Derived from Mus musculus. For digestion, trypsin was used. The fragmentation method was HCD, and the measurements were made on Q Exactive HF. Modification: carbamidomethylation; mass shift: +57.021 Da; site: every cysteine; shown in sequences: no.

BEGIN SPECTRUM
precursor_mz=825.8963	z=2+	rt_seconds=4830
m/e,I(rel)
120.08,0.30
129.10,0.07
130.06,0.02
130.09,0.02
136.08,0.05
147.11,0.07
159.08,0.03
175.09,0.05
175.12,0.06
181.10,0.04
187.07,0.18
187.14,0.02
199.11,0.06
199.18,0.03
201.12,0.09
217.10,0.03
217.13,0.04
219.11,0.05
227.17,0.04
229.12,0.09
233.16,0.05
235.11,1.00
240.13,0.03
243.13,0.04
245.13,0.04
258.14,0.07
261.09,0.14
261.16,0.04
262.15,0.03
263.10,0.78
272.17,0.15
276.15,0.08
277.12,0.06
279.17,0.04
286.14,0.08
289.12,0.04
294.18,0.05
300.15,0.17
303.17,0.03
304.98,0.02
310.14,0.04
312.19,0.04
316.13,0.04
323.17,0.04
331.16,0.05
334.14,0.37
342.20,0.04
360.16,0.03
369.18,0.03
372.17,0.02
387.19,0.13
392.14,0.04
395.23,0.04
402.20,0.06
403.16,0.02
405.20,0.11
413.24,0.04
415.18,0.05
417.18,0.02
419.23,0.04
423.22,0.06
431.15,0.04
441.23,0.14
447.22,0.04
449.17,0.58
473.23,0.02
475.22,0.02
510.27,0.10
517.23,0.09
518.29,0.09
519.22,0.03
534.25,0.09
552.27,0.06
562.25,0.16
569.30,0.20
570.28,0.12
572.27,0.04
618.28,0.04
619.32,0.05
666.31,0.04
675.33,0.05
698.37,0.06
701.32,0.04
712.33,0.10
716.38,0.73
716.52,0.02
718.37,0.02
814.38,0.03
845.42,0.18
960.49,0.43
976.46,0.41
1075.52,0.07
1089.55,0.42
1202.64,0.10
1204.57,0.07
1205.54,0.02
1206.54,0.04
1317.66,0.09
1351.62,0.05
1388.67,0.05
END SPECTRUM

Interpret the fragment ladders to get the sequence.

Since the precursor at m/z 825.8963 has charge 2+, its neutral mass is 1649.778 Da.

The y ladder begins at 19.018 (water plus a proton) and is read from the C-terminus:
y1 147.11: +128.09 = K
y2 276.15: +129.04 = E
y3 405.20: +129.05 = E
y 716.38: +311.18 = a gap of unknown composition
y 845.42: +129.04 = E
y 976.46: +131.04 = M
y 1089.55: +113.09 = L/I
y 1202.64: +113.09 = L/I
y 1317.66: +115.02 = D
MH+ - last y ion: 333.13 = a gap that may be M(+15.99) + W (this step gives no order)

Reading the b ions from the N-terminus, with a proton (1.007) as the start:
b2 263.10: +262.09 = a gap that may be D + F, or M + M (this step gives no order)
b3 334.14: +71.04 = A
b4 449.17: +115.03 = D
b5 562.25: +113.08 = L/I
b6 675.33: +113.08 = L/I

These steps get as far as <gap 262.09>ADLLME<gap 311.18>EEK, leaving the gaps open. Mass does not tell L from I, so L stands for either.

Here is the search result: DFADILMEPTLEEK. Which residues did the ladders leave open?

DF accounts for the 262.09 gap (calc. 262.095).
PTL accounts for the 311.18 gap (calc. 311.185).
The peptide's calculated mass is 1649.786 Da.

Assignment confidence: very strong, 99%
Fragment matches: Imm-F 120.08, y1-H2O+ 129.10, y1-NH3+ 130.09, y1+ 147.11, internal AD-CO 159.08, internal PT-H2O 181.10, internal AD 187.07, internal PT 199.11, internal IL-CO 199.18, internal DI-CO 201.12, internal LM-CO 217.13, internal FA 219.11, internal IL 227.17, internal DI 229.12, a2+ 235.11, internal LE 243.13, internal LM 245.13, y2-H2O+ 258.14, internal ME 261.09, b2+ 263.10, y2+ 276.15, internal PTL-H2O 294.18, internal ADI 300.15, internal PTL 312.19, b3-H2O+ 316.13, b3+ 334.14, internal DIL 342.20, internal LEE 372.17, y3-H2O+ 387.19, y3+ 405.20, internal ADIL 413.24, b4-H2O+ 431.15, internal EPTL 441.23, internal FADI 447.22, b4+ 449.17, a5+ 534.25, b5+ 562.25, internal PTLEE 570.28, b6+ 675.33, y6-H2O+ 698.37, y6+ 716.38, y7+ 845.42, y8+ 976.46, y9+ 1089.55, y10+ 1202.64, y11+ 1317.66